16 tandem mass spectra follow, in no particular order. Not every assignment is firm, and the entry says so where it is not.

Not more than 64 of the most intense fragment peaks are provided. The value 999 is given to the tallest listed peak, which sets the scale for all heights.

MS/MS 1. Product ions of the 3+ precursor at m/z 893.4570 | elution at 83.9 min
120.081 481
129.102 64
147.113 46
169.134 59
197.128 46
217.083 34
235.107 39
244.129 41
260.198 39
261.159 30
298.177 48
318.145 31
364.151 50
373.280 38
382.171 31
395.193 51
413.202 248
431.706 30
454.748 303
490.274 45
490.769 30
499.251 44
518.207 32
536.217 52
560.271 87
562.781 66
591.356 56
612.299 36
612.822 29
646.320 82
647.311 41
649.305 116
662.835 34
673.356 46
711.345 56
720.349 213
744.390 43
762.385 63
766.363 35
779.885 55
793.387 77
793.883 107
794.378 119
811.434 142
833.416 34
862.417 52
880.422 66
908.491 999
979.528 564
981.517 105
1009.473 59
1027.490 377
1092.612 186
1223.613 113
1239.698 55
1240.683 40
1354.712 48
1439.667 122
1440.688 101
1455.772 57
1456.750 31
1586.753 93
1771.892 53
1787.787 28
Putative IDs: {"KDPSAFFSFPVTDFIAPGYSMIIK": "near certain, 99%"}
Taxon: Homo sapiens
Order not shown by the fragments: K1-D2, P3-A5, G18-Y19, S20-M21
Ions assigned: 120.081 -> Imm-F | 129.102 -> y1-H2O | 147.113 -> y1 | 169.134 -> int PV-CO | 197.128 -> int PV | 217.083 -> int TD | 235.107 -> int FS | 244.129 -> b2 | 260.198 -> y2 | 261.159 -> int FI | 298.177 -> int PVT | 318.145 -> int PGY | 364.151 -> int TDF | 373.280 -> y3 | 413.202 -> int PVTD | 431.706 -> b8-H2O 2+ | 454.748 -> y8 2+ | 490.274 -> y9 2+ | 499.251 -> b5 | 536.217 -> int PGYSM | 560.271 -> int PVTDF | 562.781 -> b10 2+ | 591.356 -> y5 | 612.299 -> b11 2+ | 646.320 -> b6 | 649.305 -> int PGYSMI | 662.835 -> b12 2+ | 673.356 -> int PVTDFI | 711.345 -> b13-H2O 2+ | 720.349 -> b13 2+ | 793.387 -> b7 | 793.883 -> b14 2+ | 794.378 -> b14 2+ isotope | 811.434 -> y7 | 862.417 -> b8-H2O | 880.422 -> b8 | 908.491 -> y8 | 979.528 -> y9 | 1009.473 -> b9-H2O | 1027.490 -> b9 | 1092.612 -> y10 | 1223.613 -> b11 | 1239.698 -> y11 | 1354.712 -> y12 | 1439.667 -> b13 | 1455.772 -> y13 | 1586.753 -> b14

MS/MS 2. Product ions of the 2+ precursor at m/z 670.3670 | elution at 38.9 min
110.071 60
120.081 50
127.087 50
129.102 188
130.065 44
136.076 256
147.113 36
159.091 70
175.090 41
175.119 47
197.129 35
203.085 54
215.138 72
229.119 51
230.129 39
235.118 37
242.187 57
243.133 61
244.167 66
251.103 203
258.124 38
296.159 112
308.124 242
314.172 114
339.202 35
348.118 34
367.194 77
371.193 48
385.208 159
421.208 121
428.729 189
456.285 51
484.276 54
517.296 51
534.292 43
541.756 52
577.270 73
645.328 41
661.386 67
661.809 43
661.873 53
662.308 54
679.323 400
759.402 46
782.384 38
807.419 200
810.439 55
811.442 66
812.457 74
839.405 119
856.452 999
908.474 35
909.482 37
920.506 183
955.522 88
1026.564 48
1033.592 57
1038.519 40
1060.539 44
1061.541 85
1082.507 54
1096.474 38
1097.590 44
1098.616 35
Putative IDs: {"ELAAVPPELTGSR": "near certain, 99%"}
Order not shown by the fragments: E1-L2, P7-E8, T10-S12
Ions assigned: 175.119 -> y1 | 197.129 -> int VP | 215.138 -> a2 | 243.133 -> b2 | 296.159 -> b3-H2O | 314.172 -> b3 | 339.202 -> int AAVP | 367.194 -> b4-H2O | 371.193 -> y7-H2O 2+ | 385.208 -> b4 | 428.729 -> y8 2+ | 456.285 -> a5 | 484.276 -> b5 | 645.328 -> y6-NH3 | 759.402 -> y7 | 807.419 -> b8 | 856.452 -> y8 | 920.506 -> b9 | 955.522 -> y9 | 1026.564 -> y10 | 1097.590 -> y11

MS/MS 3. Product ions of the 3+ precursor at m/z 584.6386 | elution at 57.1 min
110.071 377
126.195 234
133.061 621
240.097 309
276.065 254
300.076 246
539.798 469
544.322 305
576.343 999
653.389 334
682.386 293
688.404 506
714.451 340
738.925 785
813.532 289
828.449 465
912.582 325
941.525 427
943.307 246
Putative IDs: {"DC(cam)TALLHLFHAAVQR": "very likely, 90%"}
Taxon: Homo sapiens
Order not shown by the fragments: D1-C2, A4-L6, F9-H10, A11-R15
Ions assigned: 110.071 -> Imm-H | 276.065 -> b2 | 539.798 -> y9 2+ | 544.322 -> y5 | 688.404 -> y12 2+ | 738.925 -> y13 2+ | 828.449 -> y7 | 941.525 -> y8

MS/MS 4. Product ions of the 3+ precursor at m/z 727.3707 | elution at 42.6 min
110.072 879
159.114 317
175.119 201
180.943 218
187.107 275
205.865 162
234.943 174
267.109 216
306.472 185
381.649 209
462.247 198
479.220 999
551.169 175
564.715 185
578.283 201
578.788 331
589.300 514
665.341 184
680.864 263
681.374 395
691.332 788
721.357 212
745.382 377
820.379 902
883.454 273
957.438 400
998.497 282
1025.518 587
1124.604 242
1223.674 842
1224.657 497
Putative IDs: {"SVIDLRPEDVVHESGSLGDR": "very likely, 90%"}
Taxon: Homo sapiens
Order not shown by the fragments: S1-V2, I3-D4, L5-D9, S14-D19
Ions assigned: 110.072 -> Imm-H | 159.114 -> a2 | 175.119 -> y1 | 187.107 -> b2 | 267.109 -> int HE | 479.220 -> y9 2+ | 578.283 -> y11 2+ | 680.864 -> b12 2+ | 691.332 -> y7 | 721.357 -> precursor-H2O 3+ | 745.382 -> b13 2+ | 820.379 -> y8 | 883.454 -> y16 2+ | 957.438 -> y9 | 1025.518 -> b9 | 1124.604 -> b10 | 1223.674 -> b11

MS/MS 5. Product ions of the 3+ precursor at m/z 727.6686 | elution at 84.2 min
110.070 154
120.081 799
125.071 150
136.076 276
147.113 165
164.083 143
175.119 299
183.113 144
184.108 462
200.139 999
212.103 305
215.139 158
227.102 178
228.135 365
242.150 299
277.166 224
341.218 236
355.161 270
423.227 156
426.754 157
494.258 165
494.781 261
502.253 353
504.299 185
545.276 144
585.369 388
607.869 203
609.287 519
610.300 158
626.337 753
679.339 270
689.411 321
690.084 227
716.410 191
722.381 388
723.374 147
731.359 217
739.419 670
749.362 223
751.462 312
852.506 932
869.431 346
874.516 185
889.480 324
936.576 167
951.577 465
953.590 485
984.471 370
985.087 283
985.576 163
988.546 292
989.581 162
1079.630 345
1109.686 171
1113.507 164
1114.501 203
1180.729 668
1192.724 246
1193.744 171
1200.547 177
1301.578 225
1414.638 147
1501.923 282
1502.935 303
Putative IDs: {"NIFC(cam)TIMTSEDFLDAFEK": "near certain, 99%"}
Taxon: Homo sapiens
Order not shown by the fragments: N1-I2, F3-I6, F16-E17
Ions assigned: 120.081 -> Imm-F | 147.113 -> y1 | 200.139 -> a2 | 228.135 -> b2 | 423.227 -> y3 | 494.258 -> y4 | 609.287 -> y5 | 722.381 -> y6 | 731.359 -> b6-H2O | 749.362 -> b6 | 869.431 -> y7 | 984.471 -> y8 | 1113.507 -> y9 | 1114.501 -> y9 isotope | 1200.547 -> y10 | 1301.578 -> y11 | 1414.638 -> y12-H2O

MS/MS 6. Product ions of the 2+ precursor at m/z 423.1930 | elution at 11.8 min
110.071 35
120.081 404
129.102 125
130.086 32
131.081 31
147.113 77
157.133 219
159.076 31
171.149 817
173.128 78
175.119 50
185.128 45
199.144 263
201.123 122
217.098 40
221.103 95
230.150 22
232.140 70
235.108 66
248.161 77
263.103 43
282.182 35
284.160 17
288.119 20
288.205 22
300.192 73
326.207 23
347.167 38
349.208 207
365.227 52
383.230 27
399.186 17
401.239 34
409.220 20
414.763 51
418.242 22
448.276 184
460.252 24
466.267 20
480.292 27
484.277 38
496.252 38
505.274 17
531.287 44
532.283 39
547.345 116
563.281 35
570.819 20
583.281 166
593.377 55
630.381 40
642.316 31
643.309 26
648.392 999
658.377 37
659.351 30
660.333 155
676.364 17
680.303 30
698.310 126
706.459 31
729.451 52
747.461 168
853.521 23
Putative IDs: {"FDSSFSR": "near certain, 99%"}
Taxon: Homo sapiens
Order not shown by the fragments: F5-S6
Ions assigned: 120.081 -> Imm-F | 175.119 -> y1 | 235.108 -> a2 | 263.103 -> b2 | 409.220 -> y3 | 496.252 -> y4 | 583.281 -> y5 | 680.303 -> y6-H2O | 698.310 -> y6

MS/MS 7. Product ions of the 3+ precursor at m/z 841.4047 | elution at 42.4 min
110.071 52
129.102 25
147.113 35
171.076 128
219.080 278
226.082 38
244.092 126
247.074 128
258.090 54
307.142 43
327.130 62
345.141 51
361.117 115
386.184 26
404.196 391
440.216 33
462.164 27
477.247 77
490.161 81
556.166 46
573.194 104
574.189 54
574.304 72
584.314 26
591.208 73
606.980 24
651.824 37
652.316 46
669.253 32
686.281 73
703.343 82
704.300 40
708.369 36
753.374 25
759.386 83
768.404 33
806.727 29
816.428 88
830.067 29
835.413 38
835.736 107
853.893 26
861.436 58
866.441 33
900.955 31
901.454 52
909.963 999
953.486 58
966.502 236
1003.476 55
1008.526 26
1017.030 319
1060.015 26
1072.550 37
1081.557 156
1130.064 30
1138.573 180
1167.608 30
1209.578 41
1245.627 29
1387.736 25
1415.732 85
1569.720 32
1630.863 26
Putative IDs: {"DMNETLPGERPDTIHLEGLPC(cam)K": "near certain, 99%"}
Taxon: Homo sapiens
Order not shown by the fragments: D1-M2, G8-E9, R10-D12, T13-I14
Ions assigned: 110.071 -> Imm-H | 129.102 -> y1-H2O | 147.113 -> y1 | 219.080 -> a2 | 226.082 -> int NE-H2O | 244.092 -> int NE | 247.074 -> b2 | 258.090 -> int PC(cam) | 307.142 -> y2 | 327.130 -> int NET-H2O | 345.141 -> int NET | 361.117 -> b3 | 386.184 -> y3-H2O | 404.196 -> y3 | 462.164 -> a4 | 477.247 -> y8 2+ | 490.161 -> b4 | 573.194 -> b5-H2O | 574.304 -> y5 | 584.314 -> y10 2+ | 591.208 -> b5 | 686.281 -> b6-H2O | 703.343 -> y6 | 704.300 -> b6 | 759.386 -> y20 3+ | 768.404 -> y13 2+ | 816.428 -> y7 | 835.736 -> precursor-NH3 3+ | 853.893 -> b15 2+ | 861.436 -> y15 2+ | 900.955 -> y16-H2O 2+ | 901.454 -> y16-NH3 2+ | 909.963 -> y16 2+ | 953.486 -> y8 | 966.502 -> y17 2+ | 1003.476 -> b18 2+ | 1017.030 -> y18 2+ | 1060.015 -> b19 2+ | 1072.550 -> y19-H2O 2+ | 1081.557 -> y19 2+ | 1130.064 -> y20-NH3 2+ | 1138.573 -> y20 2+ | 1167.608 -> y10 | 1569.720 -> b14

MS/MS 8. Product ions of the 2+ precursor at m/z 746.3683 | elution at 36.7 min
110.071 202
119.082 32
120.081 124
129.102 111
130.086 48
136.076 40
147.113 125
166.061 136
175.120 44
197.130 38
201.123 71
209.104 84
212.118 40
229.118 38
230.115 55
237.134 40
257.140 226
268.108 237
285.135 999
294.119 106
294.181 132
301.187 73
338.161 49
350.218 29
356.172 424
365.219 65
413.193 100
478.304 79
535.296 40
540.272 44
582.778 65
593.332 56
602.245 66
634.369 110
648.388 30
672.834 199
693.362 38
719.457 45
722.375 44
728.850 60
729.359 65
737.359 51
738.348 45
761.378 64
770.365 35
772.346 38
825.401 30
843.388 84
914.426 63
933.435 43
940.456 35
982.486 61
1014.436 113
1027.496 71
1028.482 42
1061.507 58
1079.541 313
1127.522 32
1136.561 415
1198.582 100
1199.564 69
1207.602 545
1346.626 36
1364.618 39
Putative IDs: {"FHAGPPYEDIAFK": "near certain, 99%"}
Taxon: Homo sapiens
Order not shown by the fragments: P6-Y7
Ions assigned: 110.071 -> Imm-H | 120.081 -> Imm-F | 129.102 -> y1-H2O | 130.086 -> y1-NH3 | 136.076 -> Imm-Y | 147.113 -> y1 | 201.123 -> int DI-CO | 209.104 -> int HA | 229.118 -> int DI | 257.140 -> a2 | 285.135 -> b2 | 294.181 -> y2 | 338.161 -> b3-H2O | 356.172 -> b3 | 365.219 -> y3 | 413.193 -> b4 | 478.304 -> y4 | 540.272 -> y9 2+ | 593.332 -> y5 | 602.245 -> int PPYED | 672.834 -> y12 2+ | 722.375 -> y6 | 737.359 -> precursor-H2O 2+ | 770.365 -> b7 | 982.486 -> y8 | 1014.436 -> b9 | 1079.541 -> y9 | 1127.522 -> b10 | 1136.561 -> y10 | 1207.602 -> y11

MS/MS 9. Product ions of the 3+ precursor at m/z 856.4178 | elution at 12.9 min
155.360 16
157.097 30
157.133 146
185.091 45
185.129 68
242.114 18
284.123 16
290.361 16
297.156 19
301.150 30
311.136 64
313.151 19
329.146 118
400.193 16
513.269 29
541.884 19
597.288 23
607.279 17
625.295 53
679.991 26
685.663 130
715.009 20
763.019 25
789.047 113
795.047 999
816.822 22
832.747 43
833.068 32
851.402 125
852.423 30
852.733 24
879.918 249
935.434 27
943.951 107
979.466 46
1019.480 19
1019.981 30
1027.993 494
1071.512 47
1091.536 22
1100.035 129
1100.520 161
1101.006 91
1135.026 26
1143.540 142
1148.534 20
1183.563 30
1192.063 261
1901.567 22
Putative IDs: {"ALPSGSPAQGPSGNRPQSTGLSC(cam)QGR": "very likely, 90%"}
Taxon: Homo sapiens
Order not shown by the fragments: A1-L2, S4-G5, P11-R26
Ions assigned: 157.097 -> int PS-CO | 157.133 -> a2 | 185.091 -> int PS | 185.129 -> b2 | 242.114 -> int PSG | 297.156 -> int PAQ | 313.151 -> int PQS | 329.146 -> int PSGS | 513.269 -> b6 | 795.047 -> y24 3+ | 851.402 -> y16 2+ | 879.918 -> y17 2+ | 935.434 -> y18-NH3 2+ | 943.951 -> y18 2+ | 979.466 -> y19 2+ | 1019.480 -> y20-NH3 2+ | 1019.981 -> y20-NH3 2+ isotope | 1027.993 -> y20 2+ | 1071.512 -> y21 2+ | 1135.026 -> y23-NH3 2+ | 1143.540 -> y23 2+ | 1183.563 -> y24-NH3 2+ | 1192.063 -> y24 2+

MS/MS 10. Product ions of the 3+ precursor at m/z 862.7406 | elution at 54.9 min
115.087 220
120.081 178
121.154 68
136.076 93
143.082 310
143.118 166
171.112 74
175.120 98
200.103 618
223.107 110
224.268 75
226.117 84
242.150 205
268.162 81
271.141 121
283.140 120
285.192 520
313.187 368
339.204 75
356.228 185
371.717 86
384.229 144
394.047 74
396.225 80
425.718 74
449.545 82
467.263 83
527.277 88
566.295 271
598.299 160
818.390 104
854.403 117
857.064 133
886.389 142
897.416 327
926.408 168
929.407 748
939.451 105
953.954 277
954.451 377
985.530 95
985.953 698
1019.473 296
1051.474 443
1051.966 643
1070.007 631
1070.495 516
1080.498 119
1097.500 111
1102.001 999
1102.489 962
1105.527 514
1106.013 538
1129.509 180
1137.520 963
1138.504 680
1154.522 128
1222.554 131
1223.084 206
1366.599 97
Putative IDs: {"AAGLATMISTM(ox)RPDIDNMDEYVR": "near certain, 99%"}
Taxon: Homo sapiens
Order not shown by the fragments: S9-R12, P13-D14, I15-D16, N17-D19, E20-V22
Ions assigned: 115.087 -> a2 | 136.076 -> Imm-Y | 143.082 -> b2 | 143.118 -> int GL-CO | 171.112 -> int GL | 175.120 -> y1 | 200.103 -> b3 | 242.150 -> int AGL | 285.192 -> a4 | 313.187 -> b4 | 356.228 -> a5 | 384.229 -> b5 | 467.263 -> b6-H2O | 566.295 -> y4 | 598.299 -> b7-H2O | 857.064 -> precursor-NH3 3+ | 897.416 -> y15-CH4SO 2+ | 926.408 -> y7 | 929.407 -> y15 2+ | 953.954 -> y16-CH4SO 2+ | 954.451 -> y16-CH4SO 2+ isotope | 985.953 -> y16 2+ | 1019.473 -> y17-CH4SO 2+ | 1051.474 -> y17 2+ | 1051.966 -> y17 2+ isotope | 1070.007 -> y18-CH4SO 2+ | 1102.001 -> y18 2+ | 1137.520 -> y19 2+ | 1154.522 -> y9 | 1222.554 -> y21 2+ | 1366.599 -> y11

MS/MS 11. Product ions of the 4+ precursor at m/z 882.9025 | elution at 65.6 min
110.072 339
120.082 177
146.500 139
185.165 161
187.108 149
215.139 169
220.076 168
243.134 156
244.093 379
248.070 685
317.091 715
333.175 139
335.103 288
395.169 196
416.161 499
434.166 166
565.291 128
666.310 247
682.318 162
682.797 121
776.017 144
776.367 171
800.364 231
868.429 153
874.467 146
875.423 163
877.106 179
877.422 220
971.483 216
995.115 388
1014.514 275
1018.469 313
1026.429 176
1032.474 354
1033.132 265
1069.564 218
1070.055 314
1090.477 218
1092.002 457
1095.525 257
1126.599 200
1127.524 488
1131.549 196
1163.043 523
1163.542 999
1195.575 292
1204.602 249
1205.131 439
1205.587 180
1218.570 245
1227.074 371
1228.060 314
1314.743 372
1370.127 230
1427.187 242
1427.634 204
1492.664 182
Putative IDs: {"SC(cam)SVIEDDGLQAAFTTAHELGHVFNM(ox)PHDDAK": "very likely, 90%"}
Taxon: Homo sapiens
Order not shown by the fragments: S1-C2, I5-L10, T15-V23, F24-M26, P27-D29, D30-K32
Ions assigned: 110.072 -> Imm-H | 120.082 -> Imm-F | 220.076 -> a2 | 248.070 -> b2 | 317.091 -> b3-H2O | 333.175 -> y3 | 335.103 -> b3 | 416.161 -> b4-H2O | 434.166 -> b4 | 682.318 -> y6 | 1018.469 -> y18 2+ | 1032.474 -> y28 3+ | 1090.477 -> y9 | 1092.002 -> y19 2+ | 1095.525 -> y20-CH4SO 2+ | 1127.524 -> y20 2+ | 1163.043 -> y21 2+ | 1163.542 -> y21 2+ isotope | 1218.570 -> y22-NH3 2+ | 1227.074 -> y22 2+

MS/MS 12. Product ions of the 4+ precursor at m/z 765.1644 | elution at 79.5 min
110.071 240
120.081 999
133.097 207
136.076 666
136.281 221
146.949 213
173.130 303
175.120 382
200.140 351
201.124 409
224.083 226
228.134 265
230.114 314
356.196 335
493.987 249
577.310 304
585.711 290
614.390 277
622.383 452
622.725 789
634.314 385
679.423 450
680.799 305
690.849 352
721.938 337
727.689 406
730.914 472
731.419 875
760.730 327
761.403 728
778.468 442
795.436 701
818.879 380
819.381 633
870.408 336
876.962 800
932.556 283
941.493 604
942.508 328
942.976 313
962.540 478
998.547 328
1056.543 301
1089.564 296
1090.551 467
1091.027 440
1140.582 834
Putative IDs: {"NIQPIIVPGMLEYESLQGISGLKPTGFR": "very likely, 90%"}
Taxon: Homo sapiens
Order not shown by the fragments: N1-I2, P4-I6, P8-G9, M10-L11, S15-I19, S20-K23, P24-F27
Ions assigned: 120.081 -> Imm-F | 136.076 -> Imm-Y | 173.130 -> int SL-CO | 175.120 -> y1 | 200.140 -> a2 | 201.124 -> int SL | 228.134 -> b2 | 356.196 -> b3 | 577.310 -> y5 | 679.423 -> b6 | 730.914 -> y14 2+ | 760.730 -> y21 3+ | 778.468 -> b7 | 795.436 -> y15 2+ | 876.962 -> y16 2+ | 932.556 -> b9 | 941.493 -> y17 2+ | 962.540 -> y9 | 1140.582 -> y21 2+

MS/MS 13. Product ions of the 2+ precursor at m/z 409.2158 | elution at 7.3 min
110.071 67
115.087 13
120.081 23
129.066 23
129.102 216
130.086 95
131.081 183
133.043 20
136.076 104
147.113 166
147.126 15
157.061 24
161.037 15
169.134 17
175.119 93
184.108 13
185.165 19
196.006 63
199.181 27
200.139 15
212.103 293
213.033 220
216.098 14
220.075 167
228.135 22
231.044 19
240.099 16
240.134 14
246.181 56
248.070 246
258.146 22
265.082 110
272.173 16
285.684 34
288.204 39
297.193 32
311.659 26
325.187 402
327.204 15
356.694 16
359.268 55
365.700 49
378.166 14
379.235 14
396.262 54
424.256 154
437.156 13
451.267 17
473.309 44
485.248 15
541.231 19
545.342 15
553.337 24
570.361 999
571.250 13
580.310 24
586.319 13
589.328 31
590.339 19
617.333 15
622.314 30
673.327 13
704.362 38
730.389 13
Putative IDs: {"SC(cam)PNIVK": "near certain, 99%"}
Taxon: Homo sapiens
Order not shown by the fragments: none
Ions assigned: 129.102 -> y1-H2O | 130.086 -> y1-NH3 | 133.043 -> Imm-C(cam) | 147.113 -> y1 | 184.108 -> int PN-CO | 200.139 -> int NI-CO | 212.103 -> int PN | 220.075 -> a2 | 228.135 -> int NI | 246.181 -> y2 | 248.070 -> b2 | 285.684 -> y5 2+ | 325.187 -> int PNI | 327.204 -> int NIV | 359.268 -> y3 | 365.700 -> y6 2+ | 424.256 -> int PNIV | 473.309 -> y4 | 553.337 -> y5-NH3 | 570.361 -> y5 | 730.389 -> y6

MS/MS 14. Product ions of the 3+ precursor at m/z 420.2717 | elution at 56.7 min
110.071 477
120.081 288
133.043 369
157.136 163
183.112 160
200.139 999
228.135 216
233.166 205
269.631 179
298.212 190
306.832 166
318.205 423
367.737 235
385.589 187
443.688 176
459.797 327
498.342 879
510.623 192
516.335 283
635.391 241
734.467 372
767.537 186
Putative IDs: {"LNITLLRIFR": "toss-up, 60%", "other": "toss-up, 40%"}
Ions assigned: 120.081 -> Imm-F | 200.139 -> a2 | 228.135 -> b2 | 459.797 -> y7 2+ | 516.335 -> y8 2+

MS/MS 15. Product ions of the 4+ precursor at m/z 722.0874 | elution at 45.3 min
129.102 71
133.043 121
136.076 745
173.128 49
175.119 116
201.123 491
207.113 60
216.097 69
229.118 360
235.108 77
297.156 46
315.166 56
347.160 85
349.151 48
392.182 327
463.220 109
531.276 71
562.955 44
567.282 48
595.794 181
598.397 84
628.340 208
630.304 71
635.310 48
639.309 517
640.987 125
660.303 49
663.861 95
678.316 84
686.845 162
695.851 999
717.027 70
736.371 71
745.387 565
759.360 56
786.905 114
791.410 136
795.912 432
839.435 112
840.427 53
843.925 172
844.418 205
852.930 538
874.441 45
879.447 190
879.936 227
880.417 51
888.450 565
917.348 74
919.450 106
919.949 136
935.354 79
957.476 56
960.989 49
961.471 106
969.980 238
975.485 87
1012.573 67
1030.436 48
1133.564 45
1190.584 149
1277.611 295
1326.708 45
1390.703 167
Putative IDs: {"EKWDC(cam)ESIC(cam)STYSNLYNHPQLIK": "very likely, 90%"}
Taxon: Homo sapiens
Order not shown by the fragments: E1-S7, S13-L15, Y16-H18, P19-K23
Ions assigned: 129.102 -> y1-H2O | 133.043 -> Imm-C(cam) | 136.076 -> Imm-Y | 297.156 -> int SNL-H2O | 315.166 -> int SNL | 598.397 -> y5 | 663.861 -> y11 2+ | 745.387 -> y12 2+ | 786.905 -> y13-H2O 2+ | 795.912 -> y13 2+ | 839.435 -> y14 2+ | 917.348 -> b7-H2O | 919.450 -> y15 2+ | 919.949 -> y15 2+ isotope | 935.354 -> b7 | 1012.573 -> y8 | 1030.436 -> b8-H2O | 1326.708 -> y11

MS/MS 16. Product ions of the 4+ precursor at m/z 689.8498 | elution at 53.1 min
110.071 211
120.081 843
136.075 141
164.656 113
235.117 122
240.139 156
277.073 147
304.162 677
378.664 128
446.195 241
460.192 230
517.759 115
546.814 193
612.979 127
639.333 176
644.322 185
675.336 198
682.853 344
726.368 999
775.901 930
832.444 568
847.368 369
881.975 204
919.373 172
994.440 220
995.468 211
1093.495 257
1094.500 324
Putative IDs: {"RGENEGFGFVIVSSVSRPEAGTTFGR": "very likely, 90%"}
Taxon: Homo sapiens
Order not shown by the fragments: R1-G8, V15-R26
Ions assigned: 120.081 -> Imm-F | 639.333 -> y12 2+ | 644.322 -> b12-H2O 2+ | 682.853 -> y13 2+ | 726.368 -> y14 2+ | 775.901 -> y15 2+ | 832.444 -> y16 2+ | 847.368 -> b8 | 881.975 -> y17 2+ | 994.440 -> b9 | 1093.495 -> b10 | 1094.500 -> b10 isotope

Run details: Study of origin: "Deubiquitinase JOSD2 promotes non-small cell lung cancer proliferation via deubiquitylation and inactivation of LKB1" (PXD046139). organism=Homo sapiens. The study asks how the deubiquitinase JOSD2 promotes non-small cell lung cancer growth, and it identifies LKB1 as a substrate whose kinase activity JOSD2 suppresses. Experimental condition: material: cell lysate affinity pull-down. Peptides were produced with trypsin as the protease. The mass spectrometer used was Q Exactive Plus, with HCD as the fragmentation method.